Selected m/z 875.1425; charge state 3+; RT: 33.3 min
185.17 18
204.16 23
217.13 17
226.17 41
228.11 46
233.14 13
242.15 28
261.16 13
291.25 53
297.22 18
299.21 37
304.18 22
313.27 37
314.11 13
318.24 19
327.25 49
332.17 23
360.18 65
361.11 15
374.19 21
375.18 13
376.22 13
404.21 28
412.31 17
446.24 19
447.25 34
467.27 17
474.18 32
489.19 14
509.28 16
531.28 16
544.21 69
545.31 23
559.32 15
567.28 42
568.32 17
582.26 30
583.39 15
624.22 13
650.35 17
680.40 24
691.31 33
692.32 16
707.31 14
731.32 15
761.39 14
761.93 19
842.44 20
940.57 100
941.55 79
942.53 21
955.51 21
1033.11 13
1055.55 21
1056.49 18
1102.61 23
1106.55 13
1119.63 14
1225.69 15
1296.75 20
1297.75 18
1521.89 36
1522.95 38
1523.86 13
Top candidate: LKAVFPSPFDPKAAVDPYLYLSGK 99%
Molecular formula: C127H191N27O33 | Calculated monoisotopic mass: 2622.4098 Da | Explained intensity: 38% | Backbone bonds with an ion: 14 of 23 | Neutral mass: 2622.406 Da | Order taken from the database: L1-K2, P6-D10, P11-K12, A14-V15, P17-Y18, G23-K24
Ions assigned: 204.16 [y2+] | 242.15 [b2+] | 291.25 [y3+] | 313.27 [b3+] | 404.21 [y4+] | 412.31 [b4+] | 467.27 [b13+++] | 559.32 [b5+] | 567.28 [y5+] | 568.32 [y5+ isotope] | 680.40 [y6+] | 761.39 [y14++] | 842.44 [b16++] | 940.57 [y8+] | 1033.11 [y19++] | 1055.55 [y9+] | 1102.61 [b10+] | 1106.55 [y20++] | 1225.69 [y11+] | 1296.75 [y12+] | 1297.75 [y12+ isotope] | 1521.89 [y14+] | 1522.95 [y14+ isotope]

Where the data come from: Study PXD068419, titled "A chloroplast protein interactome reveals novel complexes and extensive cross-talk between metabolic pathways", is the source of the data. The origin of the sample is Chlamydomonas reinhardtii. Sample details: material: cells; genotype: expressing Venus-3xFLAG-tagged chloroplast protein; treatment: anti-FLAG affinity purification; medium: TP medium, air bubbling, 150 umol photons m-2 s-1 light; extract: FLAG pull-down eluate, in-gel tryptic digest. Proteolytic enzyme: trypsin. Instrument: Orbitrap Fusion Lumos. Fragments were measured at unit resolution, so match them within 0.5 m/z.